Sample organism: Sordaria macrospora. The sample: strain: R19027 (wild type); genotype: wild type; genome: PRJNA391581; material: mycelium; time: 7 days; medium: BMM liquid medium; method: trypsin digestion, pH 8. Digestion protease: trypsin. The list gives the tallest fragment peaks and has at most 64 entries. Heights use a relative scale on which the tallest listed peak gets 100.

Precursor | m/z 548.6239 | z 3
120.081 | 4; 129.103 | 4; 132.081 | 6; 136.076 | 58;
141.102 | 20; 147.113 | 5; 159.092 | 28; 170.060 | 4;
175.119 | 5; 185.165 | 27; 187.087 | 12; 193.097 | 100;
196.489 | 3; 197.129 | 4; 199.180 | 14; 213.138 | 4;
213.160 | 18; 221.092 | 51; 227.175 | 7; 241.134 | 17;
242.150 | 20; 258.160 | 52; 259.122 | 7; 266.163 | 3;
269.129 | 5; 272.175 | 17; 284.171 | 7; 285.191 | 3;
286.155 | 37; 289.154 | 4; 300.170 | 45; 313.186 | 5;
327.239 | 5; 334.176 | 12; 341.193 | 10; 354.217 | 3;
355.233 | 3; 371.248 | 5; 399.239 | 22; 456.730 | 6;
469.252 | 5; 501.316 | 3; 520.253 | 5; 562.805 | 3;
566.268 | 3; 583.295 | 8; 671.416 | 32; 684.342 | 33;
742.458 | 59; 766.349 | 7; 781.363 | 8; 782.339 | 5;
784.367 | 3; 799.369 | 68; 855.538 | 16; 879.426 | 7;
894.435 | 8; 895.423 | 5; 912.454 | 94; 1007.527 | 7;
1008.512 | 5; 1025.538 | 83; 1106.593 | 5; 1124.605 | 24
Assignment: GYLWVILDTNQGHK
Confidence in the match: 0.99
Formula: C76H114N20O21
Calculated mass: 1642.8467 Da
Precursor error: +1.9 ppm
Matched intensity: 77%
Bond coverage: 12 of 13
Protein match: CENP-V/GFA domain-containing protein (SMACR_01804, A0A8S9A3H4)
Position in protein: 54-67
Species: Sordaria macrospora
Precursor neutral mass: 1642.850 Da
Residues the ladder does not order: G1-Y2
Peak annotations:
120.081 | 4 "?"; 129.103 | 4 "y1-H2O"; 132.081 | 6 "?"; 136.076 | 58 "immonium Y";
141.102 | 20 "?"; 147.113 | 5 "y1"; 159.092 | 28 "immonium W"; 170.060 | 4 "?";
175.119 | 5 "?"; 185.165 | 27 "int(VI-CO)"; 187.087 | 12 "?"; 193.097 | 100 "a2";
196.489 | 3 "?"; 197.129 | 4 "?"; 199.180 | 14 "int(IL-CO)"; 213.138 | 4 "?";
213.160 | 18 "int(VI)"; 221.092 | 51 "b2"; 227.175 | 7 "int(IL)"; 241.134 | 17 "?";
242.150 | 20 "?"; 258.160 | 52 "int(WV-CO)"; 259.122 | 7 "?"; 266.163 | 3 "y2-H2O";
269.129 | 5 "?"; 272.175 | 17 "int(LW-CO)"; 284.171 | 7 "y2"; 285.191 | 3 "?";
286.155 | 37 "int(WV)"; 289.154 | 4 "?"; 300.170 | 45 "int(LW)"; 313.186 | 5 "?";
327.239 | 5 "?"; 334.176 | 12 "b3"; 341.193 | 10 "y3"; 354.217 | 3 "?";
355.233 | 3 "?"; 371.248 | 5 "?"; 399.239 | 22 "int(LWV)"; 456.730 | 6 "y8^2";
469.252 | 5 "y4"; 501.316 | 3 "?"; 520.253 | 5 "b4"; 562.805 | 3 "y10^2";
566.268 | 3 "y5-NH3"; 583.295 | 8 "y5"; 671.416 | 32 "?"; 684.342 | 33 "y6";
742.458 | 59 "?"; 766.349 | 7 "?"; 781.363 | 8 "y7-H2O"; 782.339 | 5 "y7-NH3";
784.367 | 3 "?"; 799.369 | 68 "y7"; 855.538 | 16 "?"; 879.426 | 7 "?";
894.435 | 8 "y8-H2O"; 895.423 | 5 "y8-NH3"; 912.454 | 94 "y8"; 1007.527 | 7 "y9-H2O";
1008.512 | 5 "y9-NH3"; 1025.538 | 83 "y9"; 1106.593 | 5 "y10-H2O"; 1124.605 | 24 "y10"